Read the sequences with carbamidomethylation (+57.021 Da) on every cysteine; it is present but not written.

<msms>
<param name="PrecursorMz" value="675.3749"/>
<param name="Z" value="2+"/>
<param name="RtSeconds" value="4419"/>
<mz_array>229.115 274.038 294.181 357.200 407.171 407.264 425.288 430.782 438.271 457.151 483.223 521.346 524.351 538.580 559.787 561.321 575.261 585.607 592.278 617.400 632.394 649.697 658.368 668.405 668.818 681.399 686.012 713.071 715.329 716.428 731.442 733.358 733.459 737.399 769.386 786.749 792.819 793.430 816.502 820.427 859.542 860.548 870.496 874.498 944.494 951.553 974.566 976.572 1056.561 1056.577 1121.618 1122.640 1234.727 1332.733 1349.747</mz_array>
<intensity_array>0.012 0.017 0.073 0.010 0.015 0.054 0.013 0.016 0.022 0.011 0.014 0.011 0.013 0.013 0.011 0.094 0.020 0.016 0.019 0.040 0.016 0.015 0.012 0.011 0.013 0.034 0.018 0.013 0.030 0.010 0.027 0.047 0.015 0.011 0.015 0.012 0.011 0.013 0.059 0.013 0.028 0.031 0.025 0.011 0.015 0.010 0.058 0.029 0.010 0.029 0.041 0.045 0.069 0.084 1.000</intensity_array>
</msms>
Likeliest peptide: DLFDKNPLLFK
Est. probability: 99%
Other possibilities: n/a
PTMs: none | Precursor mass error: -2.8 ppm | Intensity explained: 68% | Bond coverage: 8 of 10 | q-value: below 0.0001 | Source protein: Ppx/GppA phosphatase family protein (SAMN05444388_10119, A0A1M5FMY7) | Position in protein: 235-245 | Species: Flavobacterium johnsoniae | Neutral mass: 1348.735 Da
What each peak is: 229.12 = b2; 294.18 = y2; 407.26 = y3; 438.27 = int(NPLL); 561.32 = y9^2; 617.40 = y5; 715.33 = b6-18; 731.44 = y6; 733.36 = b6; 859.54 = y7; 974.57 = y8; 1056.58 = b9; 1121.62 = y9; 1234.73 = y10; 1349.75 = precursor

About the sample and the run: Organism(s): Flavobacterium johnsoniae. Recorded for this sample: medium: CYE medium. Proteolysis was carried out with trypsin. Note that the instrument was timsTOF Pro.